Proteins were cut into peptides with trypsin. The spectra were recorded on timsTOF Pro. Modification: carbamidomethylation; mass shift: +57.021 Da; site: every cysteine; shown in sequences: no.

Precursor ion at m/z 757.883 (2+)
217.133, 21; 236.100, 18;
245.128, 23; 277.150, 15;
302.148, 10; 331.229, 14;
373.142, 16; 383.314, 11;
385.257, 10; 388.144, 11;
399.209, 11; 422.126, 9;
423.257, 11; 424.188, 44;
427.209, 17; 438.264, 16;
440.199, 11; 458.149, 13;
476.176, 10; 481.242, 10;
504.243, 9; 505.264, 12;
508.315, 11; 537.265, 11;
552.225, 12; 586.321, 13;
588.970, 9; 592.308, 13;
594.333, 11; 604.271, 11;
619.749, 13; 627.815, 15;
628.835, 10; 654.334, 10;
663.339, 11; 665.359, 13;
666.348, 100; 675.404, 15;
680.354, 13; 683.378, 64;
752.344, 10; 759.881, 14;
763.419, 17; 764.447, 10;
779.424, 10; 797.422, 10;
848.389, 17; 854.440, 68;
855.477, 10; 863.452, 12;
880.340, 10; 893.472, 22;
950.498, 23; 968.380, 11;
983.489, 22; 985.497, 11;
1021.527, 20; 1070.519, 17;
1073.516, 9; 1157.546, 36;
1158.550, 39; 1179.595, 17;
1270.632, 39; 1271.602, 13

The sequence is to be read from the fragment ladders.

Precursor record: m/z 757.883 | charge 2+ | neutral mass 1513.751 Da.

y ladder as read from the C-terminus, with water plus a proton (19.018) as the base:
y 423.257: +404.239 = residues not identified by this step
y 586.321: +163.064 = Y
y 683.378: +97.057 = P
y 797.422: +114.044 = N
y 854.440: +57.018 = G
y 983.489: +129.049 = E
y 1070.519: +87.030 = S
y 1157.546: +87.027 = S
y 1270.632: +113.086 = L/I
From the final y ion to the full peptide (MH+): 244.13 = possibly F + P, or L/I + M

What the steps support is <244.13>LSSEGNPY<404.239>; they leave the rest open. I and L are not distinguished.

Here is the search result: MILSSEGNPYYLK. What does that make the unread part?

MI weighs 244.125, for the gap of 244.13.
YLK weighs 404.242, for the gap of 404.239.
Its calculated mass is 1513.749 Da, and the precursor gives 1513.751.

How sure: 0.99
Annotation: 423.257 = y3 | 586.321 = y4 | 683.378 = y5 | 797.422 = y6 | 399.209 = y6(2+) | 854.440 = y7 | 983.489 = y8 | 1070.519 = y9 | 1157.546 = y10 | 1270.632 = y11 | 245.128 = b2 | 666.348 = y5-NH3 | 217.133 = a2 | 388.144 = int(SEGN) | 424.188 = int(PYY) | 1158.550 = y10 M+1